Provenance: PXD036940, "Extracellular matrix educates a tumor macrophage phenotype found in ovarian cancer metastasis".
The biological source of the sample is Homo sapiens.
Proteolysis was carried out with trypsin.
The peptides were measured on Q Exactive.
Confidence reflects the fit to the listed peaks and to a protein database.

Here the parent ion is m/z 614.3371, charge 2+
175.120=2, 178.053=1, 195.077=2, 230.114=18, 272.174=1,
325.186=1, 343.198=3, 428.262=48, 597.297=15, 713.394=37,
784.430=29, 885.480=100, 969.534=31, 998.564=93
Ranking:
1. TQITAGLDPVGR, probability 0.99
Mods: none
Calculated monoisotopic mass: 1226.6619 Da
Matched intensity: 87%
Bond coverage: 6 of 11
Species: Homo sapiens
Neutral mass: 1226.660 Da
Termini: one end was not made by the enzyme
Residues whose order the peaks leave open: T1-Q2, G6-D8, P9-G11
Annotated peaks: 175.120 is y1, 230.114 is b2, 325.186 is b3-H2O, 343.198 is b3, 428.262 is y4, 713.394 is y7, 784.430 is y8, 885.480 is y9, 998.564 is y10